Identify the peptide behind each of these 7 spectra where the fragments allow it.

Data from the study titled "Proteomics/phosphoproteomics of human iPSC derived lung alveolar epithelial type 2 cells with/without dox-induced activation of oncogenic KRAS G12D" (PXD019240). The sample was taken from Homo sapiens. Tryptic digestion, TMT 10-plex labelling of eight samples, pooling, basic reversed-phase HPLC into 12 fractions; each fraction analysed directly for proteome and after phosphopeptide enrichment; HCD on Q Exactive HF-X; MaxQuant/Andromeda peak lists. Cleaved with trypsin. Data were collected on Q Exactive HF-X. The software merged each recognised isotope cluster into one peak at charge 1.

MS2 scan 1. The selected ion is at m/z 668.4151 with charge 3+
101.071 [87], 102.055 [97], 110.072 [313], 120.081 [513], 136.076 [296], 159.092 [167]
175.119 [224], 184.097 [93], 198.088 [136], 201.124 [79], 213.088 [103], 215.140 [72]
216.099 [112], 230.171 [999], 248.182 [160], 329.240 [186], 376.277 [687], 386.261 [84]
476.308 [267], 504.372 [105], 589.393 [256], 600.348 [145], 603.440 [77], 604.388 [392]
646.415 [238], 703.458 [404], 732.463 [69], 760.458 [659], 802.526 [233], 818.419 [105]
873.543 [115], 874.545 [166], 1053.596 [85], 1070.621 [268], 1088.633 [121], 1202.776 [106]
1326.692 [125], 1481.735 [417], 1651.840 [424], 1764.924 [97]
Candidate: [+229.1629]-VFIGNLNTLVVK[+100.0160]K[+229.1629] - probable
Mods: a TMT 6/10/11-plex tag on the N-terminus, succinylation on K12 and a TMT 6/10/11-plex tag on K13 | Matched intensity: 62% | Bonds covered: 11 of 12
Interpreted peaks:
376.277  y1
604.388  y2
703.458  y3
802.526  y4
329.240  b1
476.308  b2
589.393  b3
646.415  b4
760.458  b5
873.543  b6
1088.633  b8
1070.621  b8-H2O
732.463  a5
198.088  internal-NT-H2O
215.140  internal-TL
216.099  internal-NT
120.081  F immonium
230.171  whole tag

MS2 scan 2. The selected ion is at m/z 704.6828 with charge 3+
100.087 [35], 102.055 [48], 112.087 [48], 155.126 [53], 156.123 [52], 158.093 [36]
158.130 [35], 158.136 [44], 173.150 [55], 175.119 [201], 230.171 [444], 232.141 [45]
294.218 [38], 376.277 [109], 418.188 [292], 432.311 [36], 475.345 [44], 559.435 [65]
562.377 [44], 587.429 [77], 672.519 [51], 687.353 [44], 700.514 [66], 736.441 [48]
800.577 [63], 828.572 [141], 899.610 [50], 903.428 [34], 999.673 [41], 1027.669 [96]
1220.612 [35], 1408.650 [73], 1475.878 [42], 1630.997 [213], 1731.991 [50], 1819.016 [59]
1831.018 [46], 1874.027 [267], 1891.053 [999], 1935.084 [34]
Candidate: [+229.1629]-NDK[+100.0160]SEEEQSSSSVK[+229.1629] - uncertain
Interpreted peaks:
376.277  y1
475.345  y2
562.377  y3
736.441  y5
687.353  b3
903.428  b5
102.055  E immonium
230.171  whole tag

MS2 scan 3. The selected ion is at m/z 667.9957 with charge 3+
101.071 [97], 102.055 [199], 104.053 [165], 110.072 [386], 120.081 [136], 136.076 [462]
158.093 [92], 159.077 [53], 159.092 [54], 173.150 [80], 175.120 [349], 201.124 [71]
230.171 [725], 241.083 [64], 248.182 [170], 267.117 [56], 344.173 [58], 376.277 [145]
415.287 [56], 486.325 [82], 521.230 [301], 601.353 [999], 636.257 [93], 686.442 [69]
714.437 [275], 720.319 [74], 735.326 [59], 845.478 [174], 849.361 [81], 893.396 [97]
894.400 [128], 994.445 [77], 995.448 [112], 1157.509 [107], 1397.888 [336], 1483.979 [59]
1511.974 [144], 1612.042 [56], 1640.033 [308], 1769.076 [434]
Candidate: K[+229.1629]GADIMYTGTVDC[+57.0215]WR - favoured; or [+229.1629]-KGADIMYTGTVDC[+57.0215]WR - outside chance
Positional isomers that this scan does not fully resolve.
Interpreted peaks (first sequence):
175.120  y1
521.230  y3
636.257  y4
735.326  y5
893.396  y7
994.445  y8
1157.509  y9
415.287  b2
486.325  b3
601.353  b4
714.437  b5
845.478  b6
158.093  y1-NH3
344.173  y2-NH3
686.442  a5
159.077  internal-TG
201.124  internal-TV
104.053  M immonium
136.076  Y immonium
159.092  W immonium
230.171  whole tag

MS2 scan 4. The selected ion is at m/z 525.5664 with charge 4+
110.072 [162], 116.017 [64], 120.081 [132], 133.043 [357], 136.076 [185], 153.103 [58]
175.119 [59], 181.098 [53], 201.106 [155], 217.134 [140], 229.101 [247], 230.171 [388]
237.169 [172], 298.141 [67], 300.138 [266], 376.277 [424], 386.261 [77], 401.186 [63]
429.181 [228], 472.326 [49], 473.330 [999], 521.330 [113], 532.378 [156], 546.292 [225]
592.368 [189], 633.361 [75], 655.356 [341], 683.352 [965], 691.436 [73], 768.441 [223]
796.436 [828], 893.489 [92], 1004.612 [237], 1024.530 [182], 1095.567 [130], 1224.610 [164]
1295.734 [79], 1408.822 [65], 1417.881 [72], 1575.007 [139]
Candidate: K[+229.1629]YAVLYQPLFDK[+229.1629]R - favoured; or [+229.1629]-KYAVLYQPLFDK[+229.1629]R - outside chance
Positional isomers that this scan does not fully resolve.
Interpreted peaks (first sequence):
175.119  y1
532.378  y2
1004.612  y6
1295.734  y8
1408.822  y9
521.330  b2
592.368  b3
691.436  b4
120.081  F immonium
136.076  Y immonium
230.171  whole tag

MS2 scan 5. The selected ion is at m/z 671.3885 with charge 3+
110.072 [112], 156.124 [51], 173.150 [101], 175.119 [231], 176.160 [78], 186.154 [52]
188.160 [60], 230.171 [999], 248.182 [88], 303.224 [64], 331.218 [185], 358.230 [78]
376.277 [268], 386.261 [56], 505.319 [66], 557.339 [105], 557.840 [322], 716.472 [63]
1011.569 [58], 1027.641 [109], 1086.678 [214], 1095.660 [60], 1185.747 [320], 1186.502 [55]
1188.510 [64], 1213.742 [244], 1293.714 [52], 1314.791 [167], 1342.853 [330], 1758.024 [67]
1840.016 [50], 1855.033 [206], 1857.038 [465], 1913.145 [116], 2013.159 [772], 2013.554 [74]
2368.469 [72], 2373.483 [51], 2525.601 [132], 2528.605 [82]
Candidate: [+229.1629]-GK[+100.0160]YK[+229.1629]EETIEK[+229.1629] - outside chance
Interpreted peaks:
376.277  y1
505.319  y2
1293.714  b6
230.171  whole tag

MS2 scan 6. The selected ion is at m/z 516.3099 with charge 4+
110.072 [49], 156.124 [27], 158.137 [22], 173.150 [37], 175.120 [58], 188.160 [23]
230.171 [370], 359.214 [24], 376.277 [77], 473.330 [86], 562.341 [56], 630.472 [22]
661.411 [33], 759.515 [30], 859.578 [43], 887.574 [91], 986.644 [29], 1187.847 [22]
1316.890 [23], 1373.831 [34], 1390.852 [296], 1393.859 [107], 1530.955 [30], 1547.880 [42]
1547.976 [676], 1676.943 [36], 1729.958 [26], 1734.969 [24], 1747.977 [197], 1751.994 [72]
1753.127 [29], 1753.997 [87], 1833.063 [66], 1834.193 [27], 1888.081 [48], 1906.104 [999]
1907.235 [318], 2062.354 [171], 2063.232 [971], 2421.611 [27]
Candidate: [+229.1629]-EEEEEK[+229.1629]K[+229.1629]PK[+229.1629] - probable
Mods: a TMT 6/10/11-plex tag on the N-terminus, a TMT 6/10/11-plex tag on K6, a TMT 6/10/11-plex tag on K7 and a TMT 6/10/11-plex tag on K9 | Matched intensity: 11% | Bonds covered: 5 of 8
Interpreted peaks:
376.277  y1
473.330  y2
1187.847  y4
1316.890  y5
359.214  b1
230.171  whole tag

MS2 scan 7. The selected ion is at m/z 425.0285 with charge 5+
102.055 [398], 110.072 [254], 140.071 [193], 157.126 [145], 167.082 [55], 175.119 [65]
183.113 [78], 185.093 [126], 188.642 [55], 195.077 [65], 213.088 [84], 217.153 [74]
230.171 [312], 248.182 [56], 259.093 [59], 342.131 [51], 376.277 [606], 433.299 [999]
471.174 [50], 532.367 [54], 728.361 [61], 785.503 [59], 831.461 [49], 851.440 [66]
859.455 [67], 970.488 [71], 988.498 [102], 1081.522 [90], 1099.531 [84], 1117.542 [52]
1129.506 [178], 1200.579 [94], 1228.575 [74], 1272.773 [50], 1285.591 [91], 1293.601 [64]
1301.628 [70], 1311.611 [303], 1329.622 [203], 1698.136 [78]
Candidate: ETEELHHDRVTLEVGK[+229.1629] - uncertain
Interpreted peaks:
376.277  y1
188.642  y1 2+
433.299  y2
217.153  y2 2+
532.367  y3
213.088  b2-H2O
342.131  b3-H2O
471.174  b4-H2O
1129.506  b9-H2O
1228.575  b10-H2O
1329.622  b11-H2O
102.055  a1
259.093  internal-EE
110.072  H immonium
230.171  whole tag